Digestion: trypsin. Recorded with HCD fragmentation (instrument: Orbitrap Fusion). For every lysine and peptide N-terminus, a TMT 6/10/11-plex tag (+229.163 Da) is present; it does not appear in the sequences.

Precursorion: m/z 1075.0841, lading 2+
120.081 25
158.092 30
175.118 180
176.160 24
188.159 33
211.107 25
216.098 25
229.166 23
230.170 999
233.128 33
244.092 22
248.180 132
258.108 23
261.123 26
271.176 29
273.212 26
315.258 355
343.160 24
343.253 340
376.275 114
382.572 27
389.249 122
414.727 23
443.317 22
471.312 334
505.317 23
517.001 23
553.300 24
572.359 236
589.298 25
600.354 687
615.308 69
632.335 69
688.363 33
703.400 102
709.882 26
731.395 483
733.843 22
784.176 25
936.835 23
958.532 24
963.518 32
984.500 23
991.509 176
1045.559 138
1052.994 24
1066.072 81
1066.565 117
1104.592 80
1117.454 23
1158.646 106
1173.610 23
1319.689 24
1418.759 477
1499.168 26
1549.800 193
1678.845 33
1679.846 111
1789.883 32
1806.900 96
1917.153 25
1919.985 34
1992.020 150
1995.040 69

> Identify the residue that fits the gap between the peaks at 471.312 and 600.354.
For a gap of 129.042, the match is glutamate (E), with residue mass 129.043.

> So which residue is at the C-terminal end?
R, arginine.

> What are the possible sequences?
IQEMPYLSQVVNETLR, probability 0.90

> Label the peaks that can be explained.
175.12 [y(1) +R] | 389.25 [y(3) +TL] | 632.34 [y(5) +NE] | 958.53 [y(8) +QVV] | 1045.56 [y(9) +S] | 1158.65 [y(10) +L] | 709.88 [y(12) 2+ +PY] | 1549.80 [y(13) +M] | 1678.85 [y(14) +E] | 1806.90 [y(15) +Q] | 343.25 [b(1) +I] | 471.31 [b(2) +Q] | 600.35 [b(3) +E] | 731.40 [b(4) +M] | 991.51 [b(6) +PY] | 1104.59 [b(7) +L] | 1319.69 [b(9) +SQ] | 1418.76 [b(10) +V] | 158.09 [y(1)-NH3] | 271.18 [y(2)-NH3] | 615.31 [y(5)-NH3] | 1789.88 [y(15)-NH3] | 1173.61 [b(8)-H2O] | 315.26 [a(1)] | 443.32 [a(2)] | 572.36 [a(3)] | 703.40 [a(4)] | 963.52 [a(6)] | 1066.07 [parent-H2O 2+] | 1066.57 [parent-NH3 2+] | 216.10 [SQ internal] | 233.13 [PY-CO internal] | 244.09 [NE internal] | 258.11 [QE internal] | 261.12 [PY internal] | 343.16 [VNE internal] | 589.30 [PYLSQ internal] | 688.36 [PYLSQV internal] | 230.17 [tag ion]

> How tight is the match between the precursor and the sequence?
The calculated m/z is 1075.0799, so the error is +3.9 ppm.

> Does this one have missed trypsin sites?
No site was missed.

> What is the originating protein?
Probable cytochrome P450 6w1 (Cyp6w1, Q9V9L1), residues 350 to 365.

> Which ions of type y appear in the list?
y1, y3, y5, y8, y9, y10, y12, y13, y14 and y15.